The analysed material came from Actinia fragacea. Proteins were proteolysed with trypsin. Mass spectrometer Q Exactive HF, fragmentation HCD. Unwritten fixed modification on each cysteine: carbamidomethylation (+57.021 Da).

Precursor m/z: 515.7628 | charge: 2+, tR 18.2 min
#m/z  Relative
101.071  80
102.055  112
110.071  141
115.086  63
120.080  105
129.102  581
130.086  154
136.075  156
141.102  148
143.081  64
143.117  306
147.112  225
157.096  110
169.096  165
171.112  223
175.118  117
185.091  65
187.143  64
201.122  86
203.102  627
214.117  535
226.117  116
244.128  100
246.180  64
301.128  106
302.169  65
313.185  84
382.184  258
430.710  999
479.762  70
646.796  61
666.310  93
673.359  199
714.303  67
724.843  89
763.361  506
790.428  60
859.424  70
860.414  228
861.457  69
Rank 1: VAPPTSEMAK
Confidence: very likely, 85%
Alternative assignments: other - long shot, 15%
Chemical formula: C44H75N11O15S
Calculated mass: 1029.5165 Da
Precursor mass error: -5.3 ppm
Matched intensity: 55%
Backbone bonds with an ion: 4 of 9
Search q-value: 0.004
Precursor neutral mass: 1029.511 Da
Peptide ends: one end was not made by the enzyme
Stretches of unproven order: V1-A2, T5-A9
Interpreted peaks:
  430.710 y8(2+)
  129.102 y1-H2O
  763.361 y7
  143.117 a2
  382.184 y7(2+)
  860.414 y8
  147.112 y1
  171.112 b2
  169.096 int(AP)
  130.086 y1-NH3
  141.102 int(AP-CO)
  102.055 Imm-E
  666.310 y6
  201.122 y2-NH3